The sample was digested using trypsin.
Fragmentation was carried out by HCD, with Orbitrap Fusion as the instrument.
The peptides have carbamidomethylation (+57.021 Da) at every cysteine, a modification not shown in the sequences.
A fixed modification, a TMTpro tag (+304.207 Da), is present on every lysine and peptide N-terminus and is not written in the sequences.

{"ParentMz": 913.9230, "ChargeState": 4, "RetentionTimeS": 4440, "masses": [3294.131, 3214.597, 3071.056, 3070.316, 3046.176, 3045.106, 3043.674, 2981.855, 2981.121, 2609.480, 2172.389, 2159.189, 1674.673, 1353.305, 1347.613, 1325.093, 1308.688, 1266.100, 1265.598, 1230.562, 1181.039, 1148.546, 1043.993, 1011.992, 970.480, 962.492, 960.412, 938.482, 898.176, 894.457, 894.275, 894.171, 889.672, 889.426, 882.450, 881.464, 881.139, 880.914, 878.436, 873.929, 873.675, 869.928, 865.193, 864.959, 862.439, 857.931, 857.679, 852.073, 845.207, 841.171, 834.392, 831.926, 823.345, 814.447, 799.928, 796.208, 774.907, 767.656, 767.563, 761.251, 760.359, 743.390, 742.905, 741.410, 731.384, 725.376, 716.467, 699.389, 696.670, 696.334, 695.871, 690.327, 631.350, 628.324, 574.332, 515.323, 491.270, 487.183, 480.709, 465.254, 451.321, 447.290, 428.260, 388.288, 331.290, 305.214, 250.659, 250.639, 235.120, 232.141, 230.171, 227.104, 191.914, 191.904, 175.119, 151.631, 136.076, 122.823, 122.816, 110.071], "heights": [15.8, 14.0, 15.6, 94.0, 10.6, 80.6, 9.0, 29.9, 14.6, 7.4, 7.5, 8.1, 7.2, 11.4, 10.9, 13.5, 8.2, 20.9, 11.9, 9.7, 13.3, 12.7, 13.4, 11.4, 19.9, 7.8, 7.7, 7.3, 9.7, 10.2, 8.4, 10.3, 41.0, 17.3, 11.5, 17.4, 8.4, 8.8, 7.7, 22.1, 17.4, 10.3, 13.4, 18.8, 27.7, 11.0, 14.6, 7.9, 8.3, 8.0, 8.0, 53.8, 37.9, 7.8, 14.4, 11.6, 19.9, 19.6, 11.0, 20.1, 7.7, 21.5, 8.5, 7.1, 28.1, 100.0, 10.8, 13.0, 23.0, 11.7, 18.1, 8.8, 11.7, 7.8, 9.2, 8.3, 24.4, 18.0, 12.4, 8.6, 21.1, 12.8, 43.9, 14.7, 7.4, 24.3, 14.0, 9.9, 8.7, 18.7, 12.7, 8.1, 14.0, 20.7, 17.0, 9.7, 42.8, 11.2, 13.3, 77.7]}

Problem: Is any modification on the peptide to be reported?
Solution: Yes. Modification(s): oxidation on M6, oxidation on M15 and phosphorylation on S25.

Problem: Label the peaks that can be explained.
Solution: 175.12 = y1 | 232.14 = y2 | 428.26 = y4 | 823.35 = y7 | 960.41 = y8 | 480.71 = y8++ | 574.33 = b7++ | 631.35 = b8++ | 695.87 = b9++ | 731.38 = b10++ | 774.91 = b11++ | 831.93 = b12++ | 970.48 = b14++ | 1043.99 = b15++ | 628.32 = y6-H3PO4 | 725.38 = y7-H3PO4 | 862.44 = y8-H3PO4 | 889.43 = p-H3PO4++++ | 110.07 = imm(H) | 136.08 = imm(Y) | 305.21 = tag ion | 889.67 = p-H3PO4++++ isotope

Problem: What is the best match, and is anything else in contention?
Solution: ERPISM(+15.99)INEASNYNM(+15.99)ASDYAVHPMS(+79.97)PVGR (confident, 98%)

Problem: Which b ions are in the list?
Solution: b7, b8, b9, b10, b11, b12, b14 and b15.

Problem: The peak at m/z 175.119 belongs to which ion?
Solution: m/z 175.119 is assigned as y1, that is, the last residue (R), charge 1+.